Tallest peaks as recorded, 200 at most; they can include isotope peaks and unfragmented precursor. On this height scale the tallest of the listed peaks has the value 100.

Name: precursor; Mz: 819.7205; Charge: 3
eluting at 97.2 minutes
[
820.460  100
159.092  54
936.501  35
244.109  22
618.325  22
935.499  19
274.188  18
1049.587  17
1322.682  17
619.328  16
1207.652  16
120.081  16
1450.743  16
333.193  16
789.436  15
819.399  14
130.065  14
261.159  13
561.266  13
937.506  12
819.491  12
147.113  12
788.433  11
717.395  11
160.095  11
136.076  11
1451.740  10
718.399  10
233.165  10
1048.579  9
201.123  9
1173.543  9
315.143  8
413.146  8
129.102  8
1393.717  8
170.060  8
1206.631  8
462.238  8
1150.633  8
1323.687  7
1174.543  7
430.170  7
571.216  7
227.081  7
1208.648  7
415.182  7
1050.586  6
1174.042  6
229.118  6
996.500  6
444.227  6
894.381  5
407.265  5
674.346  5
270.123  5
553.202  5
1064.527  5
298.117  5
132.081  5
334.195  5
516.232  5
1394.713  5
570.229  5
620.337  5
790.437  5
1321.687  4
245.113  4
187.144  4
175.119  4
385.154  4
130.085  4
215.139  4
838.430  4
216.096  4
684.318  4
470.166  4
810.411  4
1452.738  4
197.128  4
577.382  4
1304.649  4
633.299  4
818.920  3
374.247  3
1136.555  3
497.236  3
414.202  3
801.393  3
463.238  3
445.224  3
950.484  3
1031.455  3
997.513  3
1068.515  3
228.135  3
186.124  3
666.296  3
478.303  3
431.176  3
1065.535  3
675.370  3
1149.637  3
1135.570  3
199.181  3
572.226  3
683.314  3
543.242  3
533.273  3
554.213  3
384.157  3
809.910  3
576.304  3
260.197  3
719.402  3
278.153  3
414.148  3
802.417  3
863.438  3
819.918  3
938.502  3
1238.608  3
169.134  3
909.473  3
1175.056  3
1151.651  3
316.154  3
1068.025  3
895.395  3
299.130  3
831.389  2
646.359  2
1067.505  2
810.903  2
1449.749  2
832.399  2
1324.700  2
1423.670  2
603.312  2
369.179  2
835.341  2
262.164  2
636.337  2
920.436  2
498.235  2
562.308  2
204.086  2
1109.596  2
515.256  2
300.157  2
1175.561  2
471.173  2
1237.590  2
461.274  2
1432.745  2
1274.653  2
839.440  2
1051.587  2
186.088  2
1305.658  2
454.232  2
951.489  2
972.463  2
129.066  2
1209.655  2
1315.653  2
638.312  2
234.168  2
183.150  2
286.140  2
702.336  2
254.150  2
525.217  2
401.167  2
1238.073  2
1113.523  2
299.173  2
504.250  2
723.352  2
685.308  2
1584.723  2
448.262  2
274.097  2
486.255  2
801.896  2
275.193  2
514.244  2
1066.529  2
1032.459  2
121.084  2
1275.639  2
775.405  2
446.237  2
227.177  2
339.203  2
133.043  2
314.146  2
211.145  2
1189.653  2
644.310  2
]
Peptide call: DIADVPVYGEC(cam)EISAYVDSQVK [90%]
PTMs: carbamidomethylation on C11 | Calculated mass: 2456.1417 Da | Precursor mass error: -0.8 ppm | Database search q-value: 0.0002 | Protein match: Cystatin fetuin-B-type domain-containing protein (A0A8C4H319) | Measured neutral mass: 2456.140 Da
Fragment matches:
m/z 147.113: y1
m/z 461.274: y4
m/z 576.304: y5
m/z 675.370: y6
m/z 838.430: y7
m/z 909.473: y8
m/z 996.500: y9
m/z 1109.596: y10
m/z 1238.608: y11
m/z 1584.723: y14
m/z 972.463: y17++
m/z 229.118: b2
m/z 300.157: b3
m/z 415.182: b4
m/z 514.244: b5
m/z 129.102: y1-H2O
m/z 130.085: y1-NH3
m/z 446.237: y8-H2O++
m/z 201.123: a2
m/z 486.255: a5
m/z 133.043: imm. C(cam)
m/z 136.076: imm. Y
m/z 839.440: y7 isotope
Likely also present: WGADGTIFAVGVEWK (2+), giving b2 244.109, b3 315.143, y2 333.193, b4 430.170, y3 462.238, y5 618.325, y6 717.395, y7 788.433, y8 935.499, y9 1048.579, y10 1149.637

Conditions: The sample material stems from Dicentrarchus labrax. Sample conditions: material: blood serum. The digest was prepared with trypsin. The instrument in this experiment was Orbitrap Exploris 480.